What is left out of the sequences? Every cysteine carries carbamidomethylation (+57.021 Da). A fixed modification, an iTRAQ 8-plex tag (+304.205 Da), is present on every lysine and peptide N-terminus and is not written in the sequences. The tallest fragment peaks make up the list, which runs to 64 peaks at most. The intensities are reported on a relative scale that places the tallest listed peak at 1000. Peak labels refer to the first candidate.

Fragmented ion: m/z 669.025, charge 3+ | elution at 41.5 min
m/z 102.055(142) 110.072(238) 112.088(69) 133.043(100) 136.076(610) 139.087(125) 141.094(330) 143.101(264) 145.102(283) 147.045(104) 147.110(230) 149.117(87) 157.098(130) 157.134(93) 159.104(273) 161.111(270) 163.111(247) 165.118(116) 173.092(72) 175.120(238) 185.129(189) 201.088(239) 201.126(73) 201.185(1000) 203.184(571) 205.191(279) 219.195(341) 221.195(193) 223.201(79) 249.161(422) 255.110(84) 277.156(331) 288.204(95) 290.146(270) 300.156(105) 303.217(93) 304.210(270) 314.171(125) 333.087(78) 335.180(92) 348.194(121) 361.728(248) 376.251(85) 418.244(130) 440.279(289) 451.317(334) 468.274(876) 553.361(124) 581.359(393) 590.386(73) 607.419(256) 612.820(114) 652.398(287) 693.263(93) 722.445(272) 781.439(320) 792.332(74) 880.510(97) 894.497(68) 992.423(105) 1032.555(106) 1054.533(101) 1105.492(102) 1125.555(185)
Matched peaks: 468.274 [b1], 136.076 [Imm-Y], 581.359 [b2], 451.317 [y1], 781.439 [b4], 440.279 [a1], 652.398 [b3], 722.445 [y3], 304.210 [y2++], 607.419 [y2], 361.728 [y3++], 1125.555 [y7], 102.055 [Imm-E], 314.171 [int(LAE)], 553.361 [a2], 612.820 [y8++], 300.156 [int(AEV)], 1054.533 [y6], 133.043 [Imm-C(cam)], 880.510 [b5], 333.087 [int(CGD)], 590.386 [y2-NH3], 112.088 [Imm-R-NH3], 894.497 [y5]
What it could be: {"YLAEVACGDDRK": "99%"}
Modified residues: only the fixed ones | Theoretical neutral mass: 2004.0560 Da | Share of listed intensity explained: 40% | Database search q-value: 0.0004 | From protein: 14-3-3 protein theta (Ywhaq, P68255) | Location: 128-139 | Measured neutral mass: 2004.053 Da | Order not shown by the fragments: G8-D9

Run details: The sample was sourced from Rattus rattus. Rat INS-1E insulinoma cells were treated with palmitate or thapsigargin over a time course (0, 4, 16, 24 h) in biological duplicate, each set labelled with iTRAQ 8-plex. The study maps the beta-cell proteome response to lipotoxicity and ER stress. Experimental condition: material: INS-1E insulinoma cells; strain: INS-1E. Enzymatic digestion was performed using trypsin. Peptides were fragmented with HCD and the spectra were recorded on LTQ Orbitrap Velos.